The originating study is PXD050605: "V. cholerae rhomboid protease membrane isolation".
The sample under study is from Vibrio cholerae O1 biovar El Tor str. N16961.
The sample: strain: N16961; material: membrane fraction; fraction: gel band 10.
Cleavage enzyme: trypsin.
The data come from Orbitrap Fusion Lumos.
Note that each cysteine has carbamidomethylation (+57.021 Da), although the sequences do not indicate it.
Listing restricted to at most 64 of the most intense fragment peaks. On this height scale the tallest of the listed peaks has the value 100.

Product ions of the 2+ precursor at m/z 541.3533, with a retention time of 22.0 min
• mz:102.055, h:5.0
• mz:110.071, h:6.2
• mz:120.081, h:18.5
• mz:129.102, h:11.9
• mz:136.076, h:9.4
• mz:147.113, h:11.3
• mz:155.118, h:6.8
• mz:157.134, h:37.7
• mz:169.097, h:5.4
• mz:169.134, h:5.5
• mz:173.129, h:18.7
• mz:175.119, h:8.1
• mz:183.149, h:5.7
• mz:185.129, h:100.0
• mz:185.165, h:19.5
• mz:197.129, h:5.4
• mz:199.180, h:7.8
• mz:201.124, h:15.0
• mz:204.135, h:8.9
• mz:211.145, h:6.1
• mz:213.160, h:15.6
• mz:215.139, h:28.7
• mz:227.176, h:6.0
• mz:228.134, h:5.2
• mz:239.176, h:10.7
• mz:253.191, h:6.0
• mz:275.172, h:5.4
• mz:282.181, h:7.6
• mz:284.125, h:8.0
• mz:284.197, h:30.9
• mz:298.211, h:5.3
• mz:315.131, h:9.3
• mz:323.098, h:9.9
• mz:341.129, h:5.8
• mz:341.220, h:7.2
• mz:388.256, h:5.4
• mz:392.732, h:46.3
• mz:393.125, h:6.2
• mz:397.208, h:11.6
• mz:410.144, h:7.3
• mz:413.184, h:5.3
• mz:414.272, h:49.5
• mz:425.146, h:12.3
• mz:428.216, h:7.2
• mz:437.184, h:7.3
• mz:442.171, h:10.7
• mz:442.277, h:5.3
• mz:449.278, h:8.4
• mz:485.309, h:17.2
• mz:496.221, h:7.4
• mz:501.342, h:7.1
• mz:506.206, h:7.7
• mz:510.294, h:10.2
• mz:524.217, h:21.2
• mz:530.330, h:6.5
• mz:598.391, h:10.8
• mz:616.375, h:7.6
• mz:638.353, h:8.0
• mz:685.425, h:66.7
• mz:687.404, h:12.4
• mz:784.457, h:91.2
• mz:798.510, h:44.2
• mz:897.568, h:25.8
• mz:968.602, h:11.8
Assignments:
147.113 y1 +K
204.135 y2 +G
414.272 y4 +PI
485.309 y5 +A
598.391 y6 +L
685.425 y7 +S
798.510 y8 +I
185.129 b2 +LA
284.197 b3 +V
129.102 y1-H2O
157.134 a2
169.097 internal-AP
173.129 internal-IS-CO
183.149 internal-PI-CO
185.165 internal-VI-CO
201.124 internal-IS
211.145 internal-PI
213.160 internal-VI
282.181 internal-LAP
Top candidate: LAVISLAPIGK 0.99
Mods: none | Molecular formula: C51H92N12O13 | Calculated mass: 1080.6907 Da | Precursor mass error: +1.3 ppm | Share of listed intensity explained: 48% | Precursor neutral mass: 1080.692 Da | Order not shown by the fragments: L1-A2, P8-I9